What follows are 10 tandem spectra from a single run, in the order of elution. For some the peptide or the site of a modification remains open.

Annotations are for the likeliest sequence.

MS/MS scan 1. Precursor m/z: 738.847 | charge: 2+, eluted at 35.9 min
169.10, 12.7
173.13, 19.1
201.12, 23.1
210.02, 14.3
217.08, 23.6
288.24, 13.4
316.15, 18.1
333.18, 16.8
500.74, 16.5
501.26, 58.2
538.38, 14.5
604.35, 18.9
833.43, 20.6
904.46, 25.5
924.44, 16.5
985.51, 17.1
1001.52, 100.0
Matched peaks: 604.35 y4, 833.43 y7 +GGD, 904.46 y8 +A, 1001.52 y9 +P, 501.26 y9^2, 201.12 b2 +VT, 316.15 b3 +D, 173.13 a2, 169.10 internal-PA, 217.08 internal-TD
Best candidate: VTDC[+57.0215]PAGGDKVW[+15.9949]R
Match probability: 0.65

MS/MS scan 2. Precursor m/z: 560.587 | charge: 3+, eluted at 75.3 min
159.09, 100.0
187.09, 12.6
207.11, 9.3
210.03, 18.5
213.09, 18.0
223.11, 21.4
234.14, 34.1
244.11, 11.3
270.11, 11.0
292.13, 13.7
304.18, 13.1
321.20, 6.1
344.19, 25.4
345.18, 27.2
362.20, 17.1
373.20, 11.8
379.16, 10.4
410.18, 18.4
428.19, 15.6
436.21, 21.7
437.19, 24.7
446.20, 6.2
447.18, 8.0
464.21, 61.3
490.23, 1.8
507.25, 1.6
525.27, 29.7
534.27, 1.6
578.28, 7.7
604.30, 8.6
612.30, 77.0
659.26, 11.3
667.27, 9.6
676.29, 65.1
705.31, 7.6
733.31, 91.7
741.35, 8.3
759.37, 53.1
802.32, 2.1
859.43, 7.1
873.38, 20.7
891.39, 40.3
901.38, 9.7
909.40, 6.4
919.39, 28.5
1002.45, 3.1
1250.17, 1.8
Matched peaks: 234.14 y2 +SK, 362.20 y3 +Q, 525.27 y4 +Y, 612.30 y5 +S, 759.37 y6 +F, 304.18 b2 +RF, 464.21 b3 +C[+57.0215], 676.29 b5 +PD, 733.31 b6 +G, 919.39 b7 +W, 344.19 y3-18, 345.18 y3-17, 741.35 y6-18, 446.20 b3-18, 447.18 b3-17, 659.26 b5-17, 901.38 b7-18, 436.21 a3, 705.31 a6, 891.39 a7, 213.09 internal-PD, 244.11 internal-GW, 270.11 internal-PDG, 292.13 internal-YQ, 379.16 internal-SYQ, 159.09 W immonium
Best candidate: RFC[+57.0215]PDGWFSYQSK selected as M+2
Match probability: 0.99
Formula: C77H104N20O21S; Intensity explained: 79%

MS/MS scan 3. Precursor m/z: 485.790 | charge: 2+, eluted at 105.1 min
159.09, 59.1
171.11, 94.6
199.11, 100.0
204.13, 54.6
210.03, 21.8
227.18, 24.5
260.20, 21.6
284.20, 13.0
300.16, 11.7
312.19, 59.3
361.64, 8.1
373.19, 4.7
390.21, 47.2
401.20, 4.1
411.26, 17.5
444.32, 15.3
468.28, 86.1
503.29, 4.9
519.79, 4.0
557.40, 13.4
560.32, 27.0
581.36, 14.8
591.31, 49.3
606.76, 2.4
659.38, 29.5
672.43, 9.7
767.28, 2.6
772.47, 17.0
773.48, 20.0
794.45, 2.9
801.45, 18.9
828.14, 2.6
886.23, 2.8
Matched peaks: 204.13 y2 +GK, 390.21 y3 +W, 503.29 y4 +L, 560.32 y5 +G, 411.26 b4, 468.28 b5 +G, 581.36 b6 +L, 373.19 y3-17, 284.20 internal-ILG, 159.09 W immonium
Best candidate: [+26.0157]-SAILGLWGK
Match probability: 0.90
Intensity explained: 38%

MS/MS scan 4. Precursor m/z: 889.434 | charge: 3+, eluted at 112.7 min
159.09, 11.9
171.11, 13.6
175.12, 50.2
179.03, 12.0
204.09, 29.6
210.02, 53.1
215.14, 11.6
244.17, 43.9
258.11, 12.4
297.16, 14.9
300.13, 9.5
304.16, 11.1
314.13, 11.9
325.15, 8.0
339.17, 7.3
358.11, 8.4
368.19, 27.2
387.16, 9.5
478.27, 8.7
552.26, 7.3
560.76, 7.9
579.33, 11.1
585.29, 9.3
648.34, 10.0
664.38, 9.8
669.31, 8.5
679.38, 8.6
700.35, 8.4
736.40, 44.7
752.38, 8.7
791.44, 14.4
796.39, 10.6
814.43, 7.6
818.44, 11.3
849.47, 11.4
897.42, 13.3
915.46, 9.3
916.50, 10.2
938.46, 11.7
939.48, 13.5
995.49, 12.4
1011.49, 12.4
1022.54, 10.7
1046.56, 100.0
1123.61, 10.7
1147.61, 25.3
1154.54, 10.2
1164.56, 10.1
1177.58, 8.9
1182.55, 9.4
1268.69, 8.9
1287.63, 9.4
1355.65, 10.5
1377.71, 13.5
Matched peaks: 175.12 y1 +R, 791.44 y7, 1046.56 y10 +PSA, 478.27 b5, 579.33 b6 +T, 314.13 internal-TPD
Best candidate: GGLHITPDM[+15.9949]SEVSFMPSAGIEFVAR selected as M+2
Match probability: 0.60
Other possibilities: GGLHITPDMSEVSFM[+15.9949]PSAGIEFVAR selected as M+2 (0.25)

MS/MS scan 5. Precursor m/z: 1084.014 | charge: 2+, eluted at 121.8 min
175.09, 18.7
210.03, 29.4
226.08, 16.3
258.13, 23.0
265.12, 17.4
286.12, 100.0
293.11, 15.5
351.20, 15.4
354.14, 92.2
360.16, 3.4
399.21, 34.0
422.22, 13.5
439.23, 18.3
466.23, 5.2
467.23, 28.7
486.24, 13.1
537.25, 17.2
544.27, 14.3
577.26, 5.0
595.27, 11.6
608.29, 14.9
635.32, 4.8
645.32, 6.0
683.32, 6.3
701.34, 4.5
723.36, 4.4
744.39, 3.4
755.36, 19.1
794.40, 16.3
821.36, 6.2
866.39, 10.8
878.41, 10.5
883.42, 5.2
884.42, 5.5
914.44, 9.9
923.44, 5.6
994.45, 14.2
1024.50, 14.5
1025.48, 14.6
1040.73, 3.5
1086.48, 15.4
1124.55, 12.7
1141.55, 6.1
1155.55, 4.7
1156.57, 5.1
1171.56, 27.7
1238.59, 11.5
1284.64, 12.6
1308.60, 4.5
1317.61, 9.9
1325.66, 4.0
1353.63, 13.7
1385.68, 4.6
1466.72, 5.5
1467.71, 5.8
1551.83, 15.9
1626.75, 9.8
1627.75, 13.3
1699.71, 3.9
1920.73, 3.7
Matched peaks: 422.22 y4, 537.25 y5 +D, 608.29 y6 +A, 755.36 y7 +F, 883.42 y8 +Q, 1124.55 y10 +LQ, 1238.59 y11 +N, 1353.63 y12 +D, 1466.72 y13 +L, 286.12 b2 +[+26.0157]-MQ, 399.21 b3 +L, 486.24 b4 +S, 701.34 b6 +QS, 1156.57 b10, 1284.64 b11 +Q, 866.39 y8-17, 994.45 y9-17, 683.32 b6-18, 1025.48 b9-18, 258.13 a2, 884.42 y8 iso1, 1467.71 y13 iso1
Best candidate: [+26.0157]-MQLSQSLDNLQQFADSTSK
Match probability: 0.90
Intensity explained: 42%

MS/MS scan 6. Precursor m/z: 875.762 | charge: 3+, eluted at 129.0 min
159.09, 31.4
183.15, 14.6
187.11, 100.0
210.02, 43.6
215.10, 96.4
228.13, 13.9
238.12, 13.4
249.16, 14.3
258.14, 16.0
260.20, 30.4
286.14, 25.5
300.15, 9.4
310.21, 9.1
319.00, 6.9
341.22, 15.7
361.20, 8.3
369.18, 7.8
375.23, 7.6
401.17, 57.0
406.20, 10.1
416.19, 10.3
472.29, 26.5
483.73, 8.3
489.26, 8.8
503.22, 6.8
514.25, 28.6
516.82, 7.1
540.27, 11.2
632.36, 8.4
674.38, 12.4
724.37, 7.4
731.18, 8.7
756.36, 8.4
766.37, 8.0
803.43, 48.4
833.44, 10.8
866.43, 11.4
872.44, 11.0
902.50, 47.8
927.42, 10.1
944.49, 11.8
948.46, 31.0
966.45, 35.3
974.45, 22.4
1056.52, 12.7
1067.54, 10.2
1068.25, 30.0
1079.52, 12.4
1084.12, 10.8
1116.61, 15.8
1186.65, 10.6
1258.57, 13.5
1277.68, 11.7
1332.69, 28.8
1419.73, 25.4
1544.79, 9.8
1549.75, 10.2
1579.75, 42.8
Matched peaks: 260.20 y2 +LK, 375.23 y3 +D, 489.26 y4 +N, 674.38 y5 +K[+57.0215], 803.43 y6 +E, 902.50 y7 +V, 1116.61 y9 +TL, 1332.69 y11 +SE, 1419.73 y12 +S, 1579.75 y13 +C[+57.0215], 1056.52 y18^2, 215.10 b2 +DV, 286.14 b3 +A, 401.17 b4 +D, 514.25 b5 +L, 866.43 y15-18^2, 974.45 y17-17^2, 187.11 a2, 258.14 a3, 300.15 internal-ADL
Best candidate: DVADLFQSAVC[+57.0215]SSETLVEK[+57.0215]NDLK
Match probability: 0.75

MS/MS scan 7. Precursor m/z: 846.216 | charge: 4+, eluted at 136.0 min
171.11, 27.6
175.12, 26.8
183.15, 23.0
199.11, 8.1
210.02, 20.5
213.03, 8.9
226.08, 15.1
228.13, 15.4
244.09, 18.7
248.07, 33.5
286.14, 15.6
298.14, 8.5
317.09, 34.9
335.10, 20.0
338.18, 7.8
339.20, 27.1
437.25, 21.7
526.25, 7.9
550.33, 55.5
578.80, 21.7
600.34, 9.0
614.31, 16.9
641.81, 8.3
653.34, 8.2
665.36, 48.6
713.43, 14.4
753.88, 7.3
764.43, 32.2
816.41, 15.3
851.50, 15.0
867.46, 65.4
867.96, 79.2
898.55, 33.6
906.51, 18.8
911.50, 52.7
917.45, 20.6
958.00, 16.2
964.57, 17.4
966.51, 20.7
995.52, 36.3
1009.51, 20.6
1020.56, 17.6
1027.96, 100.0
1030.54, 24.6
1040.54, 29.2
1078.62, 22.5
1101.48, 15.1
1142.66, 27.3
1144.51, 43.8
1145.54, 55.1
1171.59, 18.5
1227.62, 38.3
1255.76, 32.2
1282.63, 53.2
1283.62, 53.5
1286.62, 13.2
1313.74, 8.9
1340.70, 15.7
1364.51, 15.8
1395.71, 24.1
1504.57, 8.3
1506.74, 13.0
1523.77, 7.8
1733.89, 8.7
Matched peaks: 600.34 y5, 713.43 y6 +I, 898.55 y8 +GK, 1142.66 y10 +ML, 1255.76 y11 +L, 906.51 y17^2, 1020.56 y19^2 +VE, 1009.51 b8, 578.80 b9^2 +F, 1227.62 b10 +A, 614.31 b10^2, 1340.70 b11 +I
Best candidate: FTVNRPFFFAIVEGNSNAILMLGKIRNPTL selected as M+2
Match probability: 0.90
Formula: C157H247N41O40S; Intensity explained: 16%

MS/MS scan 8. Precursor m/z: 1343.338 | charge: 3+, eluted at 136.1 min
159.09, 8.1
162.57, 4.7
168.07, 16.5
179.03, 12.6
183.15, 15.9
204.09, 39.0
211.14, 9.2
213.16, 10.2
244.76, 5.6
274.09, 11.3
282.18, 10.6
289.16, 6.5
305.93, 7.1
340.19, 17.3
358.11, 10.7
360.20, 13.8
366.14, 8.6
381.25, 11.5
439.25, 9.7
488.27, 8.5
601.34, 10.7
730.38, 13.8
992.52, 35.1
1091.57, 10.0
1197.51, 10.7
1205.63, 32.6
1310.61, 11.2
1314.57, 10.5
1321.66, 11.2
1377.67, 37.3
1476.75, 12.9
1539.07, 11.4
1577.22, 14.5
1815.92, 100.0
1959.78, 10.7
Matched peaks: 289.16 y2 +NR, 360.20 y3 +A, 601.34 y5 +LQ, 730.38 y6 +E, 992.52 y8 +YV, 1091.57 y9 +V, 1205.63 y10 +N, 1377.67 y12 +GD, 1476.75 y13 +V, 1815.92 y16 +PLE, 213.16 b2 +LV, 282.18 b3-18, 381.25 b4-18, 183.15 internal-IP-28, 211.14 internal-IP, 340.19 internal-PLE, 439.25 internal-PLEV, 159.09 W immonium
Best candidate: LVSVWDTVGSDAHDSGSNAVVIPLEVGDNVYVELQANR selected as M+3
Match probability: 0.85
Formula: C175H274N48O61; Intensity explained: 64%

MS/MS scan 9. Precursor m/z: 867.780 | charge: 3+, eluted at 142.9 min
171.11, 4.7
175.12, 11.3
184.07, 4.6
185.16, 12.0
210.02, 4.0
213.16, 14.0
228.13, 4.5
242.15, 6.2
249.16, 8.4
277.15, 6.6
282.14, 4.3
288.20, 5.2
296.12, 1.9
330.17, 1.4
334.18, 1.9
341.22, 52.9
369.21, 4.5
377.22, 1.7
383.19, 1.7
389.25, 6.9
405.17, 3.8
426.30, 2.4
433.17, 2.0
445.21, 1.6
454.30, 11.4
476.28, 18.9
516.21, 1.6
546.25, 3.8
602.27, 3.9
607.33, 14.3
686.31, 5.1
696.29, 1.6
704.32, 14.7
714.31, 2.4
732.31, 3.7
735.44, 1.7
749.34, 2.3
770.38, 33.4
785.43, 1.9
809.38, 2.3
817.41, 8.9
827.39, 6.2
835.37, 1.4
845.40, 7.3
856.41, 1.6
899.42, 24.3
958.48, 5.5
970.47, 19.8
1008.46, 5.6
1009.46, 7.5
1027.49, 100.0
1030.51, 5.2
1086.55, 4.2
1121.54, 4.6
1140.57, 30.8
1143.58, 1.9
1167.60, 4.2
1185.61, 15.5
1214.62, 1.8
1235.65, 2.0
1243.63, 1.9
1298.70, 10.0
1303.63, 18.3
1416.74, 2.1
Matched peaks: 175.12 y1 +R, 288.20 y2 +I, 389.25 y3 +T, 476.28 y4 +S, 607.33 y5 +M, 770.38 y6 +Y, 899.42 y7 +E, 970.47 y8 +A, 1027.49 y9 +G, 1140.57 y10 +L, 1303.63 y11 +Y, 213.16 b2 +LV, 341.22 b3 +Q, 454.30 b4 +L, 1185.61 b11, 1298.70 b12 +L, 817.41 y14-17^2, 735.44 b7-18, 1167.60 b11-18, 185.16 a2, 426.30 a4, 171.11 internal-LG, 228.13 internal-VQ, 242.15 internal-QL, 249.16 internal-LY-28, 277.15 internal-LY, 334.18 internal-YLG, 433.17 internal-TD[-18.0106]SF, 445.21 internal-D[-18.0106]SFL
Best candidate: LVQLPTTTD[-18.0106]SFLYLGAEYMSTIR
Match probability: 0.40
Other possibilities: LVQLPT[-18.0106]TTDSFLYLGAEYMSTIR (0.15); LVQLPTT[-18.0106]TDSFLYLGAEYMSTIR (0.15); LVQLPTTT[-18.0106]DSFLYLGAEYMSTIR (0.10)

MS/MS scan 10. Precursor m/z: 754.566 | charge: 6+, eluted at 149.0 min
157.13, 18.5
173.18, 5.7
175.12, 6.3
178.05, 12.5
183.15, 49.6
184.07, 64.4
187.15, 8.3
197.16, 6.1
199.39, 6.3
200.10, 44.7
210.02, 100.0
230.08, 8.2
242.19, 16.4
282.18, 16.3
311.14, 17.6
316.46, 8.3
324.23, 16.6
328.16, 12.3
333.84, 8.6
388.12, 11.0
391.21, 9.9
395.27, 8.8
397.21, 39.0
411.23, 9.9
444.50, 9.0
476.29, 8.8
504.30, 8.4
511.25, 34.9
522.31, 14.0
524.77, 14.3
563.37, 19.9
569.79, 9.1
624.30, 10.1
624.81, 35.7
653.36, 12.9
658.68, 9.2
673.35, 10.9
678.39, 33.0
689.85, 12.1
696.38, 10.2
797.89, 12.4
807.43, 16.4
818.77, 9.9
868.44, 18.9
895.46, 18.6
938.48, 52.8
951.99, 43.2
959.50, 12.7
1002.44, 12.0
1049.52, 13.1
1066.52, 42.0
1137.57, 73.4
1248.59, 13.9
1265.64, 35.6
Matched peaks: 563.37 y4, 678.39 y5 +D, 807.43 y6 +E, 938.48 y7 +M, 1066.52 y8 +Q, 1137.57 y9 +A, 1265.64 y10 +Q, 951.99 y16^2, 282.18 b3 +LAP, 395.27 b4 +L, 1049.52 y8-17, 524.77 y8-18^2, 1248.59 y10-17, 624.81 y10-17^2, 157.13 a2, 397.21 internal-PLAD, 411.23 internal-PLAE, 511.25 internal-PLADN
Best candidate: LAPLADNMQAQLKPLAENMQAQLKPLVDNVQAQMEDLFRK selected as M+2
Match probability: 0.75

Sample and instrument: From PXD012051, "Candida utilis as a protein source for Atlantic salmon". In terms of species, the sample is from Salmo salar. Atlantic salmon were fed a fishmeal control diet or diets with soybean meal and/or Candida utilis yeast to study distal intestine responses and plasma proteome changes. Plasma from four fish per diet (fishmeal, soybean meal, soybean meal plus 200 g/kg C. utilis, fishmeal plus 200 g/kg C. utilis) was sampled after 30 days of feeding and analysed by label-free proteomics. Sample details: material: blood plasma. The proteins had been digested by trypsin. Measured on Q Exactive.